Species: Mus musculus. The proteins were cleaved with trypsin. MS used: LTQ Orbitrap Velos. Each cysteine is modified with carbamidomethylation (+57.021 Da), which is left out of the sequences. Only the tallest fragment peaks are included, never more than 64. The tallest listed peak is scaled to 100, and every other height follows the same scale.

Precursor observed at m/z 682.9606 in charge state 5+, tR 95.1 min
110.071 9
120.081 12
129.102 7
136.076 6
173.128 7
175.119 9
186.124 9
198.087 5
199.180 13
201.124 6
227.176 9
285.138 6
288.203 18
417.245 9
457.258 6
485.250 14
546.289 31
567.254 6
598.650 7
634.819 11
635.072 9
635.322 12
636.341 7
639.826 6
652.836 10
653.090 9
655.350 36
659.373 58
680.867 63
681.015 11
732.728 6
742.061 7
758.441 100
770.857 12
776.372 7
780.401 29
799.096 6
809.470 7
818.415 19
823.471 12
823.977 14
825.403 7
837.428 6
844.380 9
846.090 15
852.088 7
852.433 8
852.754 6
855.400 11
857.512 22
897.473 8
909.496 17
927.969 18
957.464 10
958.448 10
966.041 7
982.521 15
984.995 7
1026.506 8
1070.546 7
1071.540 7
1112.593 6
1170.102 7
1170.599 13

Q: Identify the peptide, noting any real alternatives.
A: VTFHPTGDDRRLGELVLGPYDNTVVLEELR
P(correct): 99%
Other contenders: n/a

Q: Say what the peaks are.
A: {"H immonium": 110.071, "F immonium": 120.081, "Y immonium": 136.076, "a2+": 173.128, "y1+": 175.119, "b2+": 201.124, "internal-FH": 285.138, "y2+": 288.203, "y3+": 417.245, "a4+": 457.258, "b4+": 485.250, "y4+": 546.289, "b16+++": 598.650, "b17+++": 636.341, "b18+++": 655.350, "y5+": 659.373, "b20+++": 742.061, "y6+": 758.441, "b21+++": 780.401, "b22+++": 818.415, "b23+++": 852.088, "b8+": 855.400, "y7+": 857.512, "b16++": 897.473, "b18++": 982.521, "b20++": 1112.593, "b21++": 1170.102, "y10-NH3+": 1170.599}

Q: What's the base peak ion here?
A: m/z 758.441 corresponds to y6+, i.e. the last 6 residues (VLEELR), charge 1+.